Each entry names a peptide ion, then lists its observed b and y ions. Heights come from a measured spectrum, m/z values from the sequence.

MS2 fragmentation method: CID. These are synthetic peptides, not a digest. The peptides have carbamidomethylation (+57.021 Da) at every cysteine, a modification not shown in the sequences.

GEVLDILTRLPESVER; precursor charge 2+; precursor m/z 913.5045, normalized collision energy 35
490.262:170 = y4
514.251:20 = b5
600.341:30 = y10++
627.335:20 = b6
656.883:999 = y11++
714.396:50 = y12++
716.357:190 = y6
740.419:10 = b7
770.938:20 = y13++
820.473:450 = y14++
829.441:140 = y7
841.467:10 = b8
997.568:110 = b9
1110.652:120 = b10
1336.747:190 = b12
1423.779:20 = b13
1522.848:20 = b14
1651.890:130 = b15

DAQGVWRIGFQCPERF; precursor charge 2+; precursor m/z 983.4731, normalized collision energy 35
322.187:20 = y2
548.283:20 = y4
708.313:20 = y5
748.367:10 = y11++
813.400:30 = b7
826.412:30 = y13++
836.372:30 = y6
890.441:20 = y14++
900.934:60 = b15++
926.484:999 = b8
1040.462:70 = y8
1130.574:10 = b10
1153.546:50 = y9
1258.633:20 = b11
1418.663:30 = b12
1644.759:20 = b14

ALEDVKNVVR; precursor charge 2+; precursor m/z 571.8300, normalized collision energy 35
175.119:70 = y1
185.128:200 = b2
274.187:110 = y2
308.200:60 = y5++
314.171:90 = b3
328.684:30 = b6++
357.735:230 = y6++
373.256:120 = y3
385.706:10 = b7++
415.248:370 = y7++
429.198:290 = b4
435.240:20 = b8++
479.769:999 = y8++
484.774:50 = b9++
487.299:969 = y4
528.266:250 = b5
536.311:519 = y9++
615.394:919 = y5
656.361:70 = b6
714.462:599 = y6
770.404:110 = b7
829.489:519 = y7
869.473:80 = b8
958.532:460 = y8
968.541:110 = b9

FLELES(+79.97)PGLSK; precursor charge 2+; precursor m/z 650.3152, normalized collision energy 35
234.145:110 = y2
261.160:280 = b2
347.229:20 = y3
390.202:250 = b3
399.176:20 = y7++
404.250:20 = y4
455.718:20 = y8++
501.303:340 = y5
503.286:250 = b4
520.239:150 = y9++
576.781:90 = y10++
632.329:999 = b5
668.302:310 = y6
797.344:230 = y7
799.327:40 = b6
910.428:330 = y8
953.402:20 = b8
1039.471:440 = y9
1066.486:40 = b9
1152.555:20 = y10
1153.518:40 = b10

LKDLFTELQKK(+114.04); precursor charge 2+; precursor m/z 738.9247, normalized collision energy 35
242.186:120 = b2
261.156:60 = y1
357.213:250 = b3
359.710:10 = b6++
389.251:320 = y2
470.297:150 = b4
480.774:30 = b8++
504.280:110 = y7++
517.309:150 = y3
544.803:30 = b9++
608.850:180 = b10++
617.366:350 = b5
618.335:170 = y9++
630.393:470 = y4
682.383:889 = y10++
718.413:170 = b6
759.436:310 = y5
847.456:220 = b7
860.484:999 = y6
960.540:190 = b8
1007.552:799 = y7
1088.599:250 = b9
1120.636:390 = y8
1216.694:40 = b10
1235.663:889 = y9

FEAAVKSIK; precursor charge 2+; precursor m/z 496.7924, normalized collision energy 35
147.113:26 = y1
260.197:26 = y2
277.118:337 = b2
287.700:26 = y5++
323.682:26 = b6++
347.229:78 = y3
348.155:104 = b3
358.737:285 = y7++
367.198:13 = b7++
419.193:208 = b4
423.740:78 = b8++
475.324:246 = y4
518.261:65 = b5
574.392:195 = y5
645.429:246 = y6
646.356:91 = b6
716.466:999 = y7
733.388:26 = b7
845.509:78 = y8
846.472:91 = b8

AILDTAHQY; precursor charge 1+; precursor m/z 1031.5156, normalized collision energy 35
310.140:20 = y2
413.239:10 = b4
447.199:240 = y3
514.287:20 = b5
518.236:40 = y4
585.324:80 = b6
619.283:140 = y5
722.383:480 = b7
734.310:100 = y6
847.394:130 = y7
850.442:999 = b8

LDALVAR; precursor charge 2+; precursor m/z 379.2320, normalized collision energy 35
175.119:80 = y1
229.118:579 = b2
229.658:60 = y4++
246.156:230 = y2
265.176:20 = y5++
300.155:260 = b3
322.690:10 = y6++
345.224:719 = y3
413.239:180 = b4
458.309:280 = y4
512.308:90 = b5
529.346:999 = y5
583.345:30 = b6
644.373:150 = y6

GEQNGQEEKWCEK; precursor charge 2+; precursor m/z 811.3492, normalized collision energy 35
276.155:74 = y2
315.130:49 = b3
429.173:74 = b4
436.186:481 = y3
486.194:62 = b5
568.756:25 = y8++
593.760:12 = b10++
597.266:160 = y9++
614.253:62 = b6
622.265:999 = y4
654.288:419 = y10++
673.775:37 = b11++
718.317:740 = y11++
738.296:62 = b12++
743.295:123 = b7
750.360:579 = y5
782.838:74 = y12++
872.338:136 = b8
879.403:530 = y6
1000.433:160 = b9
1008.445:444 = y7
1136.504:99 = y8
1186.512:395 = b10
1193.526:395 = y9
1307.568:247 = y10
1346.543:173 = b11
1475.586:210 = b12